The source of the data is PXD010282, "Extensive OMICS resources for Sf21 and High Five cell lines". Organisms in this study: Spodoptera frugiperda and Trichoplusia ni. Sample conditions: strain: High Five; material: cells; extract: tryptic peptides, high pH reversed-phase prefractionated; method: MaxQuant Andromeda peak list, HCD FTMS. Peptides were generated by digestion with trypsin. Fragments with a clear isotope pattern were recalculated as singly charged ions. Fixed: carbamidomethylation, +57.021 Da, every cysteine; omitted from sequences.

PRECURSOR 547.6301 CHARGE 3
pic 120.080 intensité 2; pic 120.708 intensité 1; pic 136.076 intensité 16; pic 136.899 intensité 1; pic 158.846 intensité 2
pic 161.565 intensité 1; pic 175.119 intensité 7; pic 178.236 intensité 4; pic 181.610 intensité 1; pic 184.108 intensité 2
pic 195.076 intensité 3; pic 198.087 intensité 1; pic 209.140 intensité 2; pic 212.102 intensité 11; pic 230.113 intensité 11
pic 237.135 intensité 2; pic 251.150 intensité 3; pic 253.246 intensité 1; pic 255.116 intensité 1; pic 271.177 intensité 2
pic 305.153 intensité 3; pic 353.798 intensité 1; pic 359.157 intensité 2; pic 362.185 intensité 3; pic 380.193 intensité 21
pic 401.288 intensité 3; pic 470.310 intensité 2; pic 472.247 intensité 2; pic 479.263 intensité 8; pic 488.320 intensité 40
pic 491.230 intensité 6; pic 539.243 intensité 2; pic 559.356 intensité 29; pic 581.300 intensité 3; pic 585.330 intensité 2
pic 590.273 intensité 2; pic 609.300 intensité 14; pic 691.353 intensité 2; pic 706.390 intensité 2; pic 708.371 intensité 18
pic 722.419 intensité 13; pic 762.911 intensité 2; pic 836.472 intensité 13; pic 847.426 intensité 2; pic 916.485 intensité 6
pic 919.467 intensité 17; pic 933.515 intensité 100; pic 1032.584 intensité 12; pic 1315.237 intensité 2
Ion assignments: imm. Y 136.08, y1 175.12, HV-CO internal 209.14, b2-H2O 212.10, b2 230.11, HV internal 237.14, LH internal 251.15, y2-NH3 271.18, b5(2+) 305.15, b3 359.16, ELH-H2O internal 362.19, ELH internal 380.19, y3 401.29, y4-H2O 470.31, b4 472.25, ELHV internal 479.26, y4 488.32, y5 559.36, y10(2+) 585.33, b5 609.30, y12(2+) 706.39, b6 708.37, y6 722.42, y7 836.47, y8-NH3 916.49, b8 919.47, y8 933.52, y9 1032.58
ID: TQELHVPNYASILR
ID confidence: 99%
Modified residues: none | Formula: C73H117N21O22 | Theoretical neutral mass: 1639.8682 Da | Explained intensity: 89% | Backbone bonds with an ion: 11 of 13 | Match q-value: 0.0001 | Protein: Nuclear pore complex protein Nup153 (LOC113506133, A0A7E5WVF1) | Organism: Trichoplusia ni | Neutral mass: 1639.868 Da | Residues the ladder does not order: T1-Q2